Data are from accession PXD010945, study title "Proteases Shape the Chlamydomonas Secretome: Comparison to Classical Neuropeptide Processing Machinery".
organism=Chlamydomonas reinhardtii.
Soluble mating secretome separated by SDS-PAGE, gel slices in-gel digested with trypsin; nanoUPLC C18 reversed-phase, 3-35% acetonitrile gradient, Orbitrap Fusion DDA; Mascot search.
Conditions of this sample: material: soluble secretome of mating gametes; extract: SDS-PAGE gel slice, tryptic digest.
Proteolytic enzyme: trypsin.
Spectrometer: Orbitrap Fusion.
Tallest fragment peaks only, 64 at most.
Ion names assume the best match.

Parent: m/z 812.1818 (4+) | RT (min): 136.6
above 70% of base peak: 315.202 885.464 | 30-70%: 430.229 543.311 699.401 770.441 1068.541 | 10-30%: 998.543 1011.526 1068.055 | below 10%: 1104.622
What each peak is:
y3 +PAK	315.202
y4 +D	430.229
y5 +I	543.311
y7 +GV	699.401
y8 +A	770.441
y9 +D	885.464
y10 +L	998.543
b10	1104.622
b19²⁺	1068.055
Rank 1: LLGKPFEVGYNAM[Oxidation]IDKVENLLDAGVIDPAK, probability 90%
Mods: oxidation on M13 | Molecular formula: C147H237N35O45S | Precursor error: -2.2 ppm | Intensity explained: 88% | Backbone bonds with an ion: 9 of 29 | Observed mass: 3244.698 Da | Order not shown by the fragments: L1-Y10, N11-N19, G24-V25, P28-K30